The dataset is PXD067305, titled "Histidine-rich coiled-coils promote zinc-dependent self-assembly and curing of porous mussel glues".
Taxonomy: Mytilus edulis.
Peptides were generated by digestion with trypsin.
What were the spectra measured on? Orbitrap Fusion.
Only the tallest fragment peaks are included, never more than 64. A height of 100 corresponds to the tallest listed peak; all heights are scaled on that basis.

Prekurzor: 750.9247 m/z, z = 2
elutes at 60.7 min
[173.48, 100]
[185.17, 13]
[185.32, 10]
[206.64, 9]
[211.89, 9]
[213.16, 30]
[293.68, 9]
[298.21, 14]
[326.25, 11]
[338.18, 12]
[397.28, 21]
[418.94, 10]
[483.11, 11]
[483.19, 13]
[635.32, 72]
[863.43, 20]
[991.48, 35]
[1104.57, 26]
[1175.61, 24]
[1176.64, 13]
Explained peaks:
635.32 y5
991.48 y8
213.16 b2
1104.57 y9
1175.61 y10
397.28 b4
863.43 y7
298.21 int. LLA
185.17 a2
338.18 y2
326.25 b3
Candidate: VLLALQLDPAEYR (prob. 99%)
Modified residues: none
Share of listed intensity explained: 60%
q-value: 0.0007
Order not fixed by the main ion series: V1-L2, L7-D8, P9-E11, Y12-R13